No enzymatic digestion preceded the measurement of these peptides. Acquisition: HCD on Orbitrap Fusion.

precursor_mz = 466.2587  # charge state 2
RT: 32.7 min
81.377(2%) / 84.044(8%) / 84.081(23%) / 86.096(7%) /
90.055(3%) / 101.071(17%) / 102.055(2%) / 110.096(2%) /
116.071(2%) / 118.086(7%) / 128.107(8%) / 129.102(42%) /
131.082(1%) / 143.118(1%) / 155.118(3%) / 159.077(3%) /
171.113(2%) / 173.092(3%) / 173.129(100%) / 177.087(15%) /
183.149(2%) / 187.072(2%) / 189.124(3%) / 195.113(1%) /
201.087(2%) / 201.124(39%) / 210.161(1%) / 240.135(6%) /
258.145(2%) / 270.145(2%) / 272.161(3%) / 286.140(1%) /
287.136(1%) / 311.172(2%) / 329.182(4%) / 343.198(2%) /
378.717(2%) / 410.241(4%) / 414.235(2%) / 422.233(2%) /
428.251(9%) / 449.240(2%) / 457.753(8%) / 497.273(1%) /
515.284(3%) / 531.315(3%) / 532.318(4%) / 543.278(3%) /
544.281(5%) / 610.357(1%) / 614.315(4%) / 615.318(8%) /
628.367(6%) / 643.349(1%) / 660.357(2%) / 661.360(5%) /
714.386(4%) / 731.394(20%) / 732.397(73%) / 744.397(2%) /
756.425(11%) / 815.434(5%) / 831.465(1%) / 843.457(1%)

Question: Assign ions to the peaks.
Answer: 84.044 is Imm-E-H2O, 84.081 is Imm-K-NH3, 102.055 is Imm-E, 118.086 is y1, 171.113 is y2-H2O, 173.129 is a2, 189.124 is y2, 201.124 is b2, 272.161 is b3, 286.140 is y3-H2O, 311.172 is AEK-H2O internal, 329.182 is AEK internal, 343.198 is KVD internal, 414.235 is KVDA internal, 531.315 is y5, 610.357 is b6-H2O, 628.367 is b6, 660.357 is y6, 731.394 is y7

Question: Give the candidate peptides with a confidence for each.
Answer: TVAEKVDAV
Probability: 99%
Other candidates: none
Probable co-eluting peptide: KLGESLQSA (2+, m/z 466.76): 90.055 is y1, 177.087 is y2, 428.251 is b4, 515.284 is b5, 756.425 is b7, 843.457 is b8